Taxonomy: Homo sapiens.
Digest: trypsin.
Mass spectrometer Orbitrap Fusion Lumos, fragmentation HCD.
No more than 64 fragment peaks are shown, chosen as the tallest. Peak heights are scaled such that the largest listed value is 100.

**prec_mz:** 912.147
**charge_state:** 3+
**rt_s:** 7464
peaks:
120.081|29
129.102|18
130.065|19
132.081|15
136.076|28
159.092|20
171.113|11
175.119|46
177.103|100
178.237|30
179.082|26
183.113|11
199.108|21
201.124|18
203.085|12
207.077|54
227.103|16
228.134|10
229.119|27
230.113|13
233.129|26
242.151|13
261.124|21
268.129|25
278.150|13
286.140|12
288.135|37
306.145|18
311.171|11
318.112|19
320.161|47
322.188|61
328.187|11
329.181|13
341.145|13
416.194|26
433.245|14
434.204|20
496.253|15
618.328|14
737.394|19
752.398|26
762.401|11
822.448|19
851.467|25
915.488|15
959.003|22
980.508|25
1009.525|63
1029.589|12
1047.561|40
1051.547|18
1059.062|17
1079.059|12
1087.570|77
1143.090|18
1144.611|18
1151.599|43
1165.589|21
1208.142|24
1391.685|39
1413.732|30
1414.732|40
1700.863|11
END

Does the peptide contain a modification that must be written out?
Yes, the peptide is modified: carbamylation on the N-terminus and carbamidomethylation on C13.

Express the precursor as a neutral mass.
Multiplying (m/z − 1.00728) by 3 gives a neutral mass of 2733.419 Da.

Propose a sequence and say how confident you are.
(carb)-YILQGVTSWGLGC(cam)ARPNKPGVYVR
Confidence in the match: good
Other possibilities: n/a

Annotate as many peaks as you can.
136.076 (immonium Y); 159.092 (immonium W); 175.119 (y1); 179.082 (a1); 207.077 (b1); 228.134 (internal GLG); 320.161 (b2); 433.245 (b3); 618.328 (b5); 737.394 (y13(2+)); 822.448 (y15(2+)); 915.488 (y16(2+)); 959.003 (y17(2+)); 1009.525 (y18(2+)); 1029.589 (y9); 1059.062 (y19(2+)); 1079.059 (y20-NH3(2+)); 1087.570 (y20(2+)); 1143.090 (y21-NH3(2+)); 1151.599 (y21(2+)); 1208.142 (y22(2+))

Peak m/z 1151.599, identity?
At m/z 1151.599: y21(2+), corresponding to the last 21 residues (QGVTSWGLGCARPNKPGVYVR), charge 2+.

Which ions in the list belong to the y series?
y1, y9, y13, y15, y16, y17, y18, y19, y20, y21 and y22.

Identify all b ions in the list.
b1, b2, b3 and b5.

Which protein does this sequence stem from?
Plasminogen (PLG, P00747), residues 772 to 795.